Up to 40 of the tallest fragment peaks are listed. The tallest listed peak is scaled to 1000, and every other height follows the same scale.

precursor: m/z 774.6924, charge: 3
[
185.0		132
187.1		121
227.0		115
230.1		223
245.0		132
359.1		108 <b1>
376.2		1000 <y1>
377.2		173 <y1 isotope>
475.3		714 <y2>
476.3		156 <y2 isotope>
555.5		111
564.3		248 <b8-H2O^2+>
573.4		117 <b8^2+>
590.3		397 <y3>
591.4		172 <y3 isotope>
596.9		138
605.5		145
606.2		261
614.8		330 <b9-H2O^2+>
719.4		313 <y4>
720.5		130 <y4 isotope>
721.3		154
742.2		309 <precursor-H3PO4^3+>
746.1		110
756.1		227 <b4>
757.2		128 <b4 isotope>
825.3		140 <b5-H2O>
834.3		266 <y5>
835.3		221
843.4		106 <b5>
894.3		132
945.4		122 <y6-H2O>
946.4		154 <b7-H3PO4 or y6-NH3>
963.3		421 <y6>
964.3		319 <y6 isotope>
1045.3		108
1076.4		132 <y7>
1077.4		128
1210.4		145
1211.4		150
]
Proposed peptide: (+229.16)-ES(+79.97)TESSNTTIEDEDVK(+229.16) - 70%; alternatively (+229.16)-EST(+79.97)ESSNTTIEDEDVK(+229.16) - 25%
Source protein: Calcium/calmodulin-dependent protein kinase type II subunit delta (CAMK2D, Q13557)
Residues: 329-344
Observed mass: 2321.055 Da

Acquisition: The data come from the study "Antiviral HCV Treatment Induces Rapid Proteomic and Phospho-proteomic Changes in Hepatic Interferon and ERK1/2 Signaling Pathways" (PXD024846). The sample under study is from Homo sapiens. Sample details: material: liver biopsy; clinical group: chronic hepatitis C virus infection; treatment: before and after direct-acting antiviral therapy mixed in TMT plex. Instrument | Orbitrap Fusion. Fragment m/z values are accurate only to about 0.5.